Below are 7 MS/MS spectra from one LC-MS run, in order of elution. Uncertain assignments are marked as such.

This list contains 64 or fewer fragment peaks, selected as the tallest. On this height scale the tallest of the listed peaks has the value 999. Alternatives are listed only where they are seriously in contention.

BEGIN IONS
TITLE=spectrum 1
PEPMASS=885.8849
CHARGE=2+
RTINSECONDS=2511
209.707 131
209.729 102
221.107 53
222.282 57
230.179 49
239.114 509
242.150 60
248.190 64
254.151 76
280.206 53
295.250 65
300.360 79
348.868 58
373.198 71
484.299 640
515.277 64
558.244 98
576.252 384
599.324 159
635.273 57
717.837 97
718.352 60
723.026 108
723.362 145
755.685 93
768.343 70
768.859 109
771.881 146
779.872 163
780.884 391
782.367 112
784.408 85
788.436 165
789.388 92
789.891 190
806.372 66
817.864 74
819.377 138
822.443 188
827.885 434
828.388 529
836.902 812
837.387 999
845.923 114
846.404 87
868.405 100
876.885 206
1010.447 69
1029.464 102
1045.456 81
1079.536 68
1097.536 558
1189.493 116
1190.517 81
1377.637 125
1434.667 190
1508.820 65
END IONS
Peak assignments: 280.206 is y2 +VR(+6), 484.299 is y4 +GF, 599.324 is y5 +D, 784.408 is y7 +AN, 1097.536 is y10 +PDT, 239.114 is b2 +HT, 1079.536 is y10-H2O, 1377.637 is y13-H3PO4, 1434.667 is y14-H3PO4, 717.837 is y14-H3PO4^2, 221.107 is b2-H2O, 576.252 is b6-H3PO4, 1189.493 is b12-H3PO4, 836.902 is parent-H3PO4^2, 876.885 is parent-H2O^2
Proposed peptide: HTGPNS(ph)PDTANDGFVR(+6) (90%)
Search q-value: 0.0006; Observed mass: 1769.755 Da

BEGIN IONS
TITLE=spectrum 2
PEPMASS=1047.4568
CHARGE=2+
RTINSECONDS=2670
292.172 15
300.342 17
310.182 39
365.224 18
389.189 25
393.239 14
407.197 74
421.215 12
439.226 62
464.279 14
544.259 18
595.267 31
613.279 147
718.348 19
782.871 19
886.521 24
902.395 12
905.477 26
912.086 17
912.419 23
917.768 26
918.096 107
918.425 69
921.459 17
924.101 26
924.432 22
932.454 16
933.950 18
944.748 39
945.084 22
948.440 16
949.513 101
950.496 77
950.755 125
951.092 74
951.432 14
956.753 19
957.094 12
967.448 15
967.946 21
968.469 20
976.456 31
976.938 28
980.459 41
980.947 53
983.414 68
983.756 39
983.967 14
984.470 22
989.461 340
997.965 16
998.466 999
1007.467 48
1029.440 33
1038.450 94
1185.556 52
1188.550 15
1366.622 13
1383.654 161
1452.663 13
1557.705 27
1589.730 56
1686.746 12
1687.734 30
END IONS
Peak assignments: 310.182 is y2 +ER(+6), 439.226 is y3 +E, 902.395 is y7, 1185.556 is y10 +PSV, 1383.654 is y12 +PT, 1687.734 is y14 +HS(ph), 292.172 is b2 +ER(+6), 407.197 is b3 +D, 544.259 is b4 +H, 421.215 is y3-H2O, 1366.622 is y12-NH3, 1452.663 is y13-H3PO4, 1589.730 is y14-H3PO4, 933.950 is y16-H3PO4^2, 389.189 is b3-H2O, 613.279 is b5-H3PO4, 1557.705 is b14-H3PO4, 1686.746 is b15-H3PO4, 998.466 is parent-H3PO4^2, 1038.450 is parent-H2O^2
Proposed peptide: ER(+6)DHS(ph)PTPSVFNSDEER(+6) (99%)
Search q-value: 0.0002; Observed mass: 2092.899 Da

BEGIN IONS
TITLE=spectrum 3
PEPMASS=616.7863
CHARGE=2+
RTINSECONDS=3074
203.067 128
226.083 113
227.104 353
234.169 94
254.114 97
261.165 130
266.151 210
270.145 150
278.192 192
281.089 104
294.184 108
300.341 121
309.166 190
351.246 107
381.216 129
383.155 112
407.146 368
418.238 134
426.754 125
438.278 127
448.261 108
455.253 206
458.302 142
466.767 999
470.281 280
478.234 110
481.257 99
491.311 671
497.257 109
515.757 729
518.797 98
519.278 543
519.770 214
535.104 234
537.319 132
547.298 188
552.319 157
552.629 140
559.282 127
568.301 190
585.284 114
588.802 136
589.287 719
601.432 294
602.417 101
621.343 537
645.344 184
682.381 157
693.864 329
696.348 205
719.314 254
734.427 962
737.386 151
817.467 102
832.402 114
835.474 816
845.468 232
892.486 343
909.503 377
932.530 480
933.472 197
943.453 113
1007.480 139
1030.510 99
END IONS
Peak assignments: 351.246 is y3 +GIR(+6), 438.278 is y4 +S, 552.319 is y5 +N, 719.314 is y6 +S(ph), 832.402 is y7 +L, 1030.510 is y9 +PT, 515.757 is y9^2, 203.067 is b2 +DS, 621.343 is y6-H3PO4, 734.427 is y7-H3PO4, 835.474 is y8-H3PO4, 418.238 is y8-H3PO4^2, 932.530 is y9-H3PO4, 466.767 is y9-H3PO4^2, 383.155 is b4-H2O
Proposed peptide: DSPTLS(ph)NSGIR(+6) (99%)
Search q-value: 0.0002; Observed mass: 1231.558 Da

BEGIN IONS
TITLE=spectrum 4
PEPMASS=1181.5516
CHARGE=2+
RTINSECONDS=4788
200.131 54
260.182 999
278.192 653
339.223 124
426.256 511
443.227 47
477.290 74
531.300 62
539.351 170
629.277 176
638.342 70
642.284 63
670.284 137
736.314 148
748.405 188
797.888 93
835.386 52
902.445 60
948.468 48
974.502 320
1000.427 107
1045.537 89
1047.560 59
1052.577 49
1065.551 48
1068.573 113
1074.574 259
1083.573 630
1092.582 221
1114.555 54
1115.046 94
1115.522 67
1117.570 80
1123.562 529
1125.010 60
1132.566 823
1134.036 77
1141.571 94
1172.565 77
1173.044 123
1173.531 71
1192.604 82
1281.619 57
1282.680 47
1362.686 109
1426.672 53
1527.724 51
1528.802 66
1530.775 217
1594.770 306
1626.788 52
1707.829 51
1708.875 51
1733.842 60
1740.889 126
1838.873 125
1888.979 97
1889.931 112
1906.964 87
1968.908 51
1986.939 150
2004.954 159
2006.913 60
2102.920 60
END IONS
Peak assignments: 278.192 is y2 +PR(+6), 629.277 is y5 +PSS(ph), 1000.427 is y8 +NEQ, 1527.724 is y13, 1626.788 is y14 +V, 1838.873 is y16 +PD, 2102.920 is y18 +PS(ph), 260.182 is b2 +R(+6)P, 736.314 is b6, 835.386 is b7 +V, 948.468 is b8 +I, 1362.686 is b12, 1733.842 is b15 +NEQ, 531.300 is y5-H3PO4, 902.445 is y8-H3PO4, 1528.802 is y14-H3PO4, 1740.889 is y16-H3PO4, 2004.954 is y18-H3PO4, 339.223 is b3-H2O, 426.256 is b4-H3PO4, 638.342 is b6-H3PO4, 1986.939 is b18-H3PO4, 1132.566 is parent-H3PO4^2, 1173.044 is parent-NH3^2
Proposed peptide: R(+6)PPS(ph)PDVIVLSDNEQPSS(ph)PR(+6) (90%)
Observed mass: 2361.089 Da

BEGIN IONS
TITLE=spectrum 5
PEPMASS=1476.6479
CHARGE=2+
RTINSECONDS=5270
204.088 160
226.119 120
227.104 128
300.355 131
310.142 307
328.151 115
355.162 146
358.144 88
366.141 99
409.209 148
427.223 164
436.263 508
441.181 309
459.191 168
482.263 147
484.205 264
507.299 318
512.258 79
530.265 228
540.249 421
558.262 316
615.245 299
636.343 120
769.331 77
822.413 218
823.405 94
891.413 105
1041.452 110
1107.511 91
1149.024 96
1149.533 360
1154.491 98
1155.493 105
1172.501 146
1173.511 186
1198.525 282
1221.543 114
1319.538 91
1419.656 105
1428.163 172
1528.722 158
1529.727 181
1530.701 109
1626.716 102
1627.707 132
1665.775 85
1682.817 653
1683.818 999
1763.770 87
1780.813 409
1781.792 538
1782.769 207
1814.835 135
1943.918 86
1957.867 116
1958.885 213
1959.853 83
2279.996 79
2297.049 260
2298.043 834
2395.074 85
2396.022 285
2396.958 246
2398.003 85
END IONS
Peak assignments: 436.263 is y4, 507.299 is y5 +A, 636.343 is y6 +E, 822.413 is y8 +GE, 1319.538 is y12, 1626.716 is y15 +PPL, 358.144 is b3 +MPE, 459.191 is b4 +T, 558.262 is b5 +V, 1041.452 is b9, 1172.501 is b10 +M, 1107.511 is y11-H3PO4, 1221.543 is y12-H3PO4, 1528.722 is y15-H3PO4, 1682.817 is y17-H3PO4, 1763.770 is y17-NH3, 2297.049 is y22-H3PO4, 1149.024 is y22-H3PO4^2, 441.181 is b4-H2O, 540.249 is b5-H2O, 1154.491 is b10-H2O, 530.265 is a5, 310.142 is PET-H2O internal, 328.151 is PET internal, 355.162 is PQE internal, 427.223 is PETV internal, 484.205 is PQEE internal, 615.245 is PQEEM internal, 1155.493 is b10-H2O iso1, 1173.511 is b10 iso1, 1529.727 is y15-H3PO4 iso1, 1627.707 is y15 iso1, 1683.818 is y17-H3PO4 iso1
Proposed peptide: MPETVPQEEMPGPPLNSES(ph)GEEAPTGR(+6) (80%) or MPETVPQEEMPGPPLNS(ph)ESGEEAPTGR(+6) (20%)
Observed mass: 2951.281 Da

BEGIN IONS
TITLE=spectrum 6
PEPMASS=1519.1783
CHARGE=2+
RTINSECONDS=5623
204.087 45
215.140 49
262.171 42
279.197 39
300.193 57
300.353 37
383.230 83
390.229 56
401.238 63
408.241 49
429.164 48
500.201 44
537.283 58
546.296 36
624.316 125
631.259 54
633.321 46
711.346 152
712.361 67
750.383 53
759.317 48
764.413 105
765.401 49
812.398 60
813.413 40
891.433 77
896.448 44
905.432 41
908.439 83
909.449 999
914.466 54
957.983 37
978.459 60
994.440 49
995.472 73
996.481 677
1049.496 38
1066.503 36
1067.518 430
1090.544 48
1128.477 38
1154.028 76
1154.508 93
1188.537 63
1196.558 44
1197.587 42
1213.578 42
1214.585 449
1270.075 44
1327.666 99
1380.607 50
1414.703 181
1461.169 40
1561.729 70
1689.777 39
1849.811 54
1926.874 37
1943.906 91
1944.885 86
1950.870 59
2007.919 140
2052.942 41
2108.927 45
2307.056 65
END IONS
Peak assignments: 279.197 is y2 +QK(+4), 408.241 is y3 +E, 537.283 is y4 +E, 624.316 is y5 +S, 711.346 is y6 +S, 812.398 is y7 +T, 909.449 is y8 +P, 996.481 is y9 +S, 1067.518 is y10 +A, 1214.585 is y11 +F, 1327.666 is y12 +L, 1414.703 is y13 +S, 1561.729 is y14 +M(ox), 1689.777 is y15 +Q, 1849.811 is y16 +C(cam), 1950.870 is y17 +T, 2007.919 is y18 +G, 2108.927 is y19 +T, 2307.056 is y21 +PT, 1154.028 is y21^2, 300.193 is b3 +SVI, 401.238 is b4 +T, 1188.537 is b11, 262.171 is y2-NH3, 390.229 is y3-H2O, 891.433 is y8-H2O, 978.459 is y9-H2O, 1049.496 is y10-H2O, 1196.558 is y11-H2O, 1270.075 is y23-H3PO4^2, 383.230 is b4-H2O, 546.296 is b5-H2O, 633.321 is b6-H3PO4, 1090.544 is b11-H3PO4, 1943.906 is b18-H3PO4, 215.140 is IT internal, 631.259 is PTSSEE internal
Proposed peptide: SVITYS(ph)PTTGTC(cam)QM(ox)SLFASPTSSEEQK(+4) (99%)
Observed mass: 3036.342 Da

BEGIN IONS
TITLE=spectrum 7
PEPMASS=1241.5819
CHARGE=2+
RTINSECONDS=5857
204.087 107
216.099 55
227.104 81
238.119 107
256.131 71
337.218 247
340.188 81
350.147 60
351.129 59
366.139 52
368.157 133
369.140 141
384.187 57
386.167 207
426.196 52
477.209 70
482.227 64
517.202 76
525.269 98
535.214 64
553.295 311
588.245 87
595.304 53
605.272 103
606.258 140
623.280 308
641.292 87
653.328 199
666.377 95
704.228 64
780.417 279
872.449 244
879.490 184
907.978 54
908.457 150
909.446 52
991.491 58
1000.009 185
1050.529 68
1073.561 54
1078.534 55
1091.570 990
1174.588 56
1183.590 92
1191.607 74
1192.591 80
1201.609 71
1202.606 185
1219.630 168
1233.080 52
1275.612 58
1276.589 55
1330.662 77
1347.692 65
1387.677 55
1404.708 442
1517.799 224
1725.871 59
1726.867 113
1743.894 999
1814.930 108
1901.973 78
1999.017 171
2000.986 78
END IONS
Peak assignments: 337.218 is y2 +WK(+4), 553.295 is y4 +SE, 666.377 is y5 +I, 780.417 is y6 +N, 879.490 is y7 +V, 1091.570 is y9 +PD, 1219.630 is y10 +Q, 1347.692 is y11 +Q, 1404.708 is y12 +G, 1517.799 is y13 +L, 1743.894 is y15 +PE, 872.449 is y15^2, 1814.930 is y16 +A, 907.978 is y16^2, 1901.973 is y17 +S, 1999.017 is y18 +P, 1000.009 is y18^2, 1050.529 is y19^2 +T, 216.099 is b2 +QS, 1073.561 is y9-H2O, 1201.609 is y10-H2O, 1202.606 is y10-NH3, 1330.662 is y11-NH3, 1387.677 is y12-NH3, 1725.871 is y15-H2O, 1726.867 is y15-NH3, 991.491 is y18-NH3^2, 386.167 is b4-H3PO4, 641.292 is b7-H3PO4, 1192.591 is parent-H3PO4^2, 1233.080 is parent-NH3^2, 227.104 is PE internal, 238.119 is PSA-H2O internal, 256.131 is PSA internal, 340.188 is PEL internal, 482.227 is PSAPE internal, 525.269 is PELGQ internal, 653.328 is PELGQQ internal
Proposed peptide: QSS(ph)TPSAPELGQQPDVNISEWK(+4) (65%) or QSST(ph)PSAPELGQQPDVNISEWK(+4) (25%) or QS(ph)STPSAPELGQQPDVNISEWK(+4) (5%)
Observed mass: 2481.149 Da

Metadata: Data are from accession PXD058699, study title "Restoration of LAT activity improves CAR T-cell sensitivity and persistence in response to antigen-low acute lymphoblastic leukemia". This one is from Homo sapiens. Sample details: strain: Jurkat (CD22BBz CAR clone) co-incubated with NALM6; material: cells; time: 15 min co-incubation; extract: phosphopeptides (TiO2 and Fe-NTA enrichment); fraction: high pH fraction 11. The digest was prepared with trypsin. MS2 spectra: HCD, acquired on Q Exactive HF-X.